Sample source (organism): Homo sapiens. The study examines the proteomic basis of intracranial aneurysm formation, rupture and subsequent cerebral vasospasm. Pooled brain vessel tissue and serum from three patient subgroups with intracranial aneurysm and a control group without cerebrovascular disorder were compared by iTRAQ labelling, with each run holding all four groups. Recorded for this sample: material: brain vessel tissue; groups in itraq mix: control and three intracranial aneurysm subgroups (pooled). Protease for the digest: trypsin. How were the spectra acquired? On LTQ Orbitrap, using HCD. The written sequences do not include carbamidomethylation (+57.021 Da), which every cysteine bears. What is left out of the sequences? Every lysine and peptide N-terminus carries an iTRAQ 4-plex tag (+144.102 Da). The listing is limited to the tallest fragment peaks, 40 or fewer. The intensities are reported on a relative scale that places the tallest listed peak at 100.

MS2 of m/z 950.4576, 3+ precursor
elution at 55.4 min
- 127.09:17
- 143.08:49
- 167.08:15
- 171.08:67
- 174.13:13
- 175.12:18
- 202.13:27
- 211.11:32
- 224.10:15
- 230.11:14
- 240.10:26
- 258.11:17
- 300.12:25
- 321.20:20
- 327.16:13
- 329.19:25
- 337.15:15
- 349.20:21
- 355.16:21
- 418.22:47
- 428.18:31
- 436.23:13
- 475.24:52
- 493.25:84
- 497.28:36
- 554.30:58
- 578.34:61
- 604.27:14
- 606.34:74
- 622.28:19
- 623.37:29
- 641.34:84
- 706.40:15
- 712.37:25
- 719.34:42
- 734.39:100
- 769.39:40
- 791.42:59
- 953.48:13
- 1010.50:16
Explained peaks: 175.12 = y1 +R, 329.19 = y3 +GP, 497.28 = y5 +PA, 554.30 = y6 +G, 641.34 = y7 +S, 712.37 = y8 +A, 769.39 = y9 +G, 953.48 = y11 +PS, 1010.50 = y12 +G, 719.34 = y16++, 202.13 = b1 +G, 349.20 = b2 +F, 436.23 = b3 +S, 493.25 = b4 +G, 606.34 = b5 +L, 734.39 = b6 +Q, 791.42 = b7 +G, 418.22 = b3-H2O, 475.24 = b4-H2O, 174.13 = a1, 321.20 = a2, 578.34 = a5, 706.40 = a6, 143.08 = internal P[Oxidation]G-CO, 171.08 = internal P[Oxidation]G, 211.11 = internal PP[Oxidation], 230.11 = internal EQ-CO, 240.10 = internal EQ-H2O, 258.11 = internal EQ, 300.12 = internal P[Oxidation]GE, 355.16 = internal PP[Oxidation]GS, 428.18 = internal P[Oxidation]GEQ
Rank 1: GFSGLQGPP[Oxidation]GPP[Oxidation]GSP[Oxidation]GEQGPSGASGPAGPR [low, 60%]
Measured neutral mass: 2848.351 Da